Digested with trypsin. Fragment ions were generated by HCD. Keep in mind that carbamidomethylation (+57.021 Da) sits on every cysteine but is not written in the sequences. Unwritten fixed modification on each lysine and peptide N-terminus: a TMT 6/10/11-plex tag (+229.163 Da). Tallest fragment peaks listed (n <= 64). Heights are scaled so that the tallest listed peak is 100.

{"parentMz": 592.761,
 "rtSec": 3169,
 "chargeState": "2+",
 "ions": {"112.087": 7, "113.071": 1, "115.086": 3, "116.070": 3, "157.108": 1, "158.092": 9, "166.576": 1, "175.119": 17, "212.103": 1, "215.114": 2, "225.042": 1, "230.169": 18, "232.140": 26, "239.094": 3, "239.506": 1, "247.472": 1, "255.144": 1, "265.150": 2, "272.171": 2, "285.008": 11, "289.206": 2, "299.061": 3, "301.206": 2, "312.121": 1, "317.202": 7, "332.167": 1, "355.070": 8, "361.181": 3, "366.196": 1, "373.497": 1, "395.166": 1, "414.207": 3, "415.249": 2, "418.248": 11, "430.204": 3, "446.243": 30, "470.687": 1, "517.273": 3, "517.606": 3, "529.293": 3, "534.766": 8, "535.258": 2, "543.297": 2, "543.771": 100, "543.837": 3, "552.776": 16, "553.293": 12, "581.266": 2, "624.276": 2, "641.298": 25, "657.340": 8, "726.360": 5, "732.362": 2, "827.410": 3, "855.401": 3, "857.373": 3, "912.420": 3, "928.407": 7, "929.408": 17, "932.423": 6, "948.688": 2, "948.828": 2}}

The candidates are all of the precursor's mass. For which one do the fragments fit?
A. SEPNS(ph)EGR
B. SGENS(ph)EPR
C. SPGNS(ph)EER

The answer is SEPNS(ph)EGR, option A.

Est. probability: 0.99
Annotated peaks:
- Imm-R-NH3, 112.087
- y_1-H2O, 157.108
- y_1-NH3, 158.092
- y_1, 175.119
- internal-PN, 212.103
- y_2-NH3, 215.114
- tag ion, 230.169
- y_2, 232.140
- a_1, 289.206
- b_1, 317.202
- y_3, 361.181
- a_2, 418.248
- y_4-H3PO4, 430.204
- b_2, 446.243
- b_3, 543.297
- p-H3PO4++, 543.771
- y_6-H3PO4, 641.298
- b_4, 657.340
- b_5-H3PO4, 726.360
- b_6-H3PO4, 855.401
- b_7-H3PO4, 912.420